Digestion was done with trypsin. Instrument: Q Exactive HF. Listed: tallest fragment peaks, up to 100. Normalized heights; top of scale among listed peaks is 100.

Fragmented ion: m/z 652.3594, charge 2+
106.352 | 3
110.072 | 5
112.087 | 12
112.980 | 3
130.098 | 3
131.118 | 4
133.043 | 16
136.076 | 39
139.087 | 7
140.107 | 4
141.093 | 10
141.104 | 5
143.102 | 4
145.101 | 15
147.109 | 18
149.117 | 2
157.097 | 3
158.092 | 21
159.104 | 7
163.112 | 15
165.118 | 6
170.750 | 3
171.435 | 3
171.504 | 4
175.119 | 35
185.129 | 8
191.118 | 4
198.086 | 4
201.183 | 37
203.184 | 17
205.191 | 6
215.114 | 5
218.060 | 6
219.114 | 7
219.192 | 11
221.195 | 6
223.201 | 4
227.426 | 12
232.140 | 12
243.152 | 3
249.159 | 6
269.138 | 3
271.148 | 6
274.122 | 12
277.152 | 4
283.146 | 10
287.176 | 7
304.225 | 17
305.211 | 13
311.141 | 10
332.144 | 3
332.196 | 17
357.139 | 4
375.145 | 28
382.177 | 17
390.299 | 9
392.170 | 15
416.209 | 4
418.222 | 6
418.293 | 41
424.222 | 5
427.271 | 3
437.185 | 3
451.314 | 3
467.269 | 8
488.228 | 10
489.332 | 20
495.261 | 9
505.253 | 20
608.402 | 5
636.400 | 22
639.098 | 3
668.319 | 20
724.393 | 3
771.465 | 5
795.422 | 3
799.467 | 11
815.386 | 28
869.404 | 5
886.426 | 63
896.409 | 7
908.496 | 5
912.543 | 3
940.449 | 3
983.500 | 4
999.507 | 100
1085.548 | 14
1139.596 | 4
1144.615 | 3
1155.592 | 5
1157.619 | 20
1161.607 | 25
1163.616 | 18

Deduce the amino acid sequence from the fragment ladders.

The precursor m/z of 652.3594 at charge 2+ translates to a neutral mass of 1302.704 Da.

y ladder, starting at 19.018 for water plus a proton, read from the C-terminus:
y1 175.119: +156.101 = R
y2 232.140: +57.021 = G
y3 392.170: +160.030 = C(+57.02)
y4 505.253: +113.083 = L/I
y5 668.319: +163.066 = Y
y6 815.386: +147.067 = F
y7 886.426: +71.040 = A
Last y -> MH+ (whole peptide): 417.29 = L/I with the terminal +304.21

For the b series, read from the N-terminus and start from a proton (1.007):
b1 418.293: +417.286 = L/I with the terminal +304.21
b2 489.332: +71.039 = A
b3 636.400: +147.068 = F
b4 799.467: +163.067 = Y
b5 912.543: +113.076 = L/I
MH+ - H2O - last b ion: 373.16 = an unread stretch

The peptide matched here is (itraq8)-LAFYLC(cam)GR; its mass is calculated as 1302.706 Da. The masses do not tell L from I, so that choice is not read from the ladders.

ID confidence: 0.99
Assignments: 175.119 = y(1), 232.140 = y(2), 392.170 = y(3), 505.253 = y(4), 668.319 = y(5), 815.386 = y(6), 886.426 = y(7), 418.293 = b(1), 489.332 = b(2), 636.400 = b(3), 799.467 = b(4), 912.543 = b(5), 158.092 = y(1)-NH3, 215.114 = y(2)-NH3, 375.145 = y(3)-NH3, 488.228 = y(4)-NH3, 869.404 = y(7)-NH3, 390.299 = a(1), 608.402 = a(3), 771.465 = a(4), 382.177 = internal AFY, 424.222 = internal FYL, 437.185 = internal YLC(cam), 495.261 = internal AFYL, 112.087 = imm(R-NH3), 133.043 = imm(C(cam)), 136.076 = imm(Y), 305.211 = cleaved tag